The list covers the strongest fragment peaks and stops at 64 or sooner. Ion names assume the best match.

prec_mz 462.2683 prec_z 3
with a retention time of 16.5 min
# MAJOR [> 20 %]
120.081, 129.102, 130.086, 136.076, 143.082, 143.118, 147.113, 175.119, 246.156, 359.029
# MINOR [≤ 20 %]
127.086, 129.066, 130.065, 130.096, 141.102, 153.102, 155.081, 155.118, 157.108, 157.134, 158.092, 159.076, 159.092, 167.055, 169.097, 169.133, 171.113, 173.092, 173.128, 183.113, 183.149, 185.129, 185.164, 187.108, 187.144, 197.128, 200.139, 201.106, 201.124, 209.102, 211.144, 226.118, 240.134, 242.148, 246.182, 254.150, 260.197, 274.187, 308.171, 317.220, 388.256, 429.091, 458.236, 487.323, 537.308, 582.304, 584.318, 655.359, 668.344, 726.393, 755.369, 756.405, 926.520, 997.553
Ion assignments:
| m/z | ion |
|---|---|
| 147.113 | y1 |
| 246.182 | y2 |
| 317.220 | y3 |
| 388.256 | y4 |
| 487.323 | y5 |
| 143.082 | b2 |
| 726.393 | b8 |
| 997.553 | b11 |
| 129.102 | y1-H2O |
| 130.086 | y1-NH3 |
Proposed sequence: AAAGRALDATVAAVK
Confidence: confident, 99%
Mods: none
Calculated mass: 1383.7834 Da
Precursor mass error: -0.2 ppm
Intensity explained: 30%
Cleavages seen: 7 of 14
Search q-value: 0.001
Precursor neutral mass: 1383.783 Da
Residues whose order the peaks leave open: A3-D8, A9-T10

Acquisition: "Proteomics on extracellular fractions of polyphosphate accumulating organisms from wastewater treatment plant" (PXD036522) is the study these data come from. An enrichment culture of polyphosphate accumulating organisms (dominated by Ca. Accumulibacter and Dechloromonas) was grown in an anaerobic-aerobic sequencing batch reactor simulating enhanced biological phosphate removal. The carbon source was switched to uniformly 13C-labelled acetate for 32 cycles (8 days), and biomass was sampled at the end of aerobic phases to follow 13C incorporation into extracellular polymeric substance proteins and estimate protein turnover. Digestion of the proteins employed trypsin. Instrument: Q Exactive, HCD.